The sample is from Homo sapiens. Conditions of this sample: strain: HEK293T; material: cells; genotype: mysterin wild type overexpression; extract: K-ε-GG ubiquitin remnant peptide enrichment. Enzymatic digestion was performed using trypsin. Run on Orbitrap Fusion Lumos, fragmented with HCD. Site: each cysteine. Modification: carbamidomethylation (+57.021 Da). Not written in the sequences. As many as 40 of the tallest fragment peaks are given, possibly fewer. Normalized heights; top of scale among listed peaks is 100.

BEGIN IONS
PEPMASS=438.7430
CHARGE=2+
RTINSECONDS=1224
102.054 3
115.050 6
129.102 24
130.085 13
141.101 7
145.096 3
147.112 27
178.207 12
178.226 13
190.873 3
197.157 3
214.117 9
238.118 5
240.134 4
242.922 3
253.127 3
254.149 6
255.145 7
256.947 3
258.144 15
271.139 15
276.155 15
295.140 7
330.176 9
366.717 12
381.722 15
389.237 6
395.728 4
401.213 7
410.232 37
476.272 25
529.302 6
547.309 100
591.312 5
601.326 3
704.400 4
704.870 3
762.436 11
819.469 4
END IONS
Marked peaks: 547.309: y5, 147.112: y1, 476.272: y4, 129.102: y1-H2O, 276.155: y2, 258.144: y2-H2O, 130.085: y1-NH3, 330.176: b2, 401.213: b3, 389.237: y3, 529.302: y5-H2O, 601.326: b5, 102.054: imm E
Peptide candidates:
- SK(gg)ASLEK (confident, 99%)
Chemical formula: C36H65N11O14; Explained intensity: 56%; Cleavages seen: 5 of 6; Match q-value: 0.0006; From protein: Monocarboxylate transporter 1 (SLC16A1, P53985); Taxon: Homo sapiens